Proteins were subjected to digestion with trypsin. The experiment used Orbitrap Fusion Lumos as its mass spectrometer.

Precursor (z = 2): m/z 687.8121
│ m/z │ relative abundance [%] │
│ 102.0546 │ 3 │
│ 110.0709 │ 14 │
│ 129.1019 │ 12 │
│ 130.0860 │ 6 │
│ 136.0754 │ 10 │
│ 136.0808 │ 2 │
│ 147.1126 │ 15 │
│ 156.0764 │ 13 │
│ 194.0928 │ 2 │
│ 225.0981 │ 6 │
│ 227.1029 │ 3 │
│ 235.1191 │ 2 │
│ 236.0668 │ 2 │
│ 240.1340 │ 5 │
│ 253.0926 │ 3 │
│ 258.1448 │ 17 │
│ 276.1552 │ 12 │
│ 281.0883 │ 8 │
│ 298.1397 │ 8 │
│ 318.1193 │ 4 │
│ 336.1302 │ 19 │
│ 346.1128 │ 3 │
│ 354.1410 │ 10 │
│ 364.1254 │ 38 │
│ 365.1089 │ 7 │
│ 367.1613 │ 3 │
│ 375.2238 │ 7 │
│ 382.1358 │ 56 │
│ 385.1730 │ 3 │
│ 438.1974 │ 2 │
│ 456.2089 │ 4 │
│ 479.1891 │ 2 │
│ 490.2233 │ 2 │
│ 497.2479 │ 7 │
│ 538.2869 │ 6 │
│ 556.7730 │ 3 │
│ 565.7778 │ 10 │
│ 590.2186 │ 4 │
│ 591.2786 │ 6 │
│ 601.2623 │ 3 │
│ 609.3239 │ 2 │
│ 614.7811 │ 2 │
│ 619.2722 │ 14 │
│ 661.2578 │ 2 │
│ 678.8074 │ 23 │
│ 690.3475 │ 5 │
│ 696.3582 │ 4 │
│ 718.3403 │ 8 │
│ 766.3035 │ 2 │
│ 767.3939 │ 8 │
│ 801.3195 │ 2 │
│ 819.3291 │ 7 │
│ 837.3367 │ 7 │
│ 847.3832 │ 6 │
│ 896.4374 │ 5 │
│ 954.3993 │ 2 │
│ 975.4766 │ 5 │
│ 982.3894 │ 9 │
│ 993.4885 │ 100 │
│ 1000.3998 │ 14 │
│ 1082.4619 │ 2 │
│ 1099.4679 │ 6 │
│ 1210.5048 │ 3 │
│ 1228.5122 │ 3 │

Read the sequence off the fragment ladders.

The precursor, m/z 687.8121 with charge state 2+, has neutral mass 1373.610 Da.

We read the y series from the C-terminus, starting from water plus a proton (19.018):
y1 147.1126: +128.0948 = K
y2 276.1552: +129.0426 = E
y3 375.2238: +99.0686 = V
y4 538.2869: +163.0631 = Y
y5 609.3239: +71.0370 = A
y6 696.3582: +87.0343 = S
y7 767.3939: +71.0357 = A
y8 896.4374: +129.0435 = E
y9 993.4885: +97.0511 = P
What is left from the last y ion to MH+: 381.13 = an unassigned stretch

b series | from N-terminus | start H+ (1.007):
b 382.1358: +381.1285 = an unassigned stretch
b 479.1891: +97.0533 = P
b 766.3035: +287.1144 = a gap (could be T + W, in either order)
b 837.3367: +71.0332 = A
b 1000.3998: +163.0631 = Y
b 1099.4679: +99.0681 = V
b 1228.5122: +129.0443 = E
Mass difference, last b ion to MH+ minus H2O: 128.09 = K

Together the steps give [381.1285]PEASAYVEK, with each open stretch written as its mass.

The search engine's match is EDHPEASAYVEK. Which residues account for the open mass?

381.1285 = EDH (calculated 381.128)
Whole peptide: calculated 1373.610 Da, measured 1373.610.

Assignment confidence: very high, 99%
Ion assignments: 102.05 = a1; 110.07 = Imm-H; 129.10 = y1-H2O; 130.09 = y1-NH3; 136.08 = Imm-Y; 147.11 = y1; 225.10 = internal DH-CO; 227.10 = internal PE; 235.12 = internal HP; 253.09 = internal DH; 258.14 = y2-H2O; 276.16 = y2; 298.14 = internal PEA; 354.14 = a3; 364.13 = b3-H2O; 375.22 = y3; 382.14 = b3; 385.17 = internal PEAS; 456.21 = internal PEASA; 479.19 = b4; 497.25 = y9++; 538.29 = y4; 556.77 = y10-H2O++; 565.78 = y10++; 590.22 = b5-H2O; 609.32 = y5; 614.78 = y11-NH3++; 619.27 = internal PEASAY; 661.26 = b6-H2O; 678.81 = p-H2O++; 696.36 = y6; 766.30 = b7; 767.39 = y7; 819.33 = b8-H2O; 837.34 = b8; 896.44 = y8; 975.48 = y9-H2O; 982.39 = b9-H2O; 993.49 = y9; 1000.40 = b9; 1099.47 = b10; 1210.50 = b11-H2O; 1228.51 = b11